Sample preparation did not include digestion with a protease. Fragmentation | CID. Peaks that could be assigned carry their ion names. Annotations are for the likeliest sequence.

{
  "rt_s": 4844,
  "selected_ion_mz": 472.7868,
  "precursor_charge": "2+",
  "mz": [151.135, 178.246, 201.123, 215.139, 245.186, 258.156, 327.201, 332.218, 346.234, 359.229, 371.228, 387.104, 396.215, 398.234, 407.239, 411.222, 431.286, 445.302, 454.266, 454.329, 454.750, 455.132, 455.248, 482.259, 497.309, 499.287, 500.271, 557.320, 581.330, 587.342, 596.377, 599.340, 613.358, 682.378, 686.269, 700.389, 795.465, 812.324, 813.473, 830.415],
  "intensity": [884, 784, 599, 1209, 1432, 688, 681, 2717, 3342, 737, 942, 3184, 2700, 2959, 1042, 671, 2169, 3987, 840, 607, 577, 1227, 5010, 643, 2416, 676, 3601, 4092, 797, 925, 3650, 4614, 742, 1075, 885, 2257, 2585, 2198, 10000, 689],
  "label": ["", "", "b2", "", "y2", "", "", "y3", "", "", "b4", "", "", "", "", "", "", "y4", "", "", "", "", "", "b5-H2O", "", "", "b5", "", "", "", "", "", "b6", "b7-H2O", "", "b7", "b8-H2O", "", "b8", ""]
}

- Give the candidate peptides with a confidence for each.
  VTLGELSLL [very likely, 95%]

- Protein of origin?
  Intermembrane lipid transfer protein VPS13C (VPS13C, Q709C8), residues 220 to 228.